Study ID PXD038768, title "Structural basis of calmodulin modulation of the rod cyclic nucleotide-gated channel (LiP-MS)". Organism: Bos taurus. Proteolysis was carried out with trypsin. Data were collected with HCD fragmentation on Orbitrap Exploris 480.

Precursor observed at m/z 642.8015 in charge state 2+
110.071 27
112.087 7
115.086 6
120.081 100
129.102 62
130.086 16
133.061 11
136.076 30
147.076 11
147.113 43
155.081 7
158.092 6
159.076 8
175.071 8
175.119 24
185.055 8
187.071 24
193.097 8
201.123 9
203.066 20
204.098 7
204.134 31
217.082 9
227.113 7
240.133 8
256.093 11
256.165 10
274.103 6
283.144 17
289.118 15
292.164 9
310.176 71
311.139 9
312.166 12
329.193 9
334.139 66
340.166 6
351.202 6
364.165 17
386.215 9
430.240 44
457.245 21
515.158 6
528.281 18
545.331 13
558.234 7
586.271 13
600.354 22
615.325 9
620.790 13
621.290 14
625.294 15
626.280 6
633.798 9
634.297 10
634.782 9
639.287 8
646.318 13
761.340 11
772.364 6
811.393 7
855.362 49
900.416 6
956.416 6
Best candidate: [Carbamidomethyl]-FYRDTDTPGR
Confidence: uncertain, 50%
Precursor neutral mass: 1283.588 Da
What each peak is:
  120.081 immonium F
  855.362 b6
  430.240 y4
  136.076 immonium Y
  175.119 y1
  646.318 y6
  312.166 y3-17
  761.340 y7
  634.297 precursor-18^2 M+1
  633.798 precursor-18^2
  329.193 y3
  639.287 b4
  112.087 immonium R-17
  956.416 b7
  900.416 y8-17
  158.092 y1-17
  340.166 a2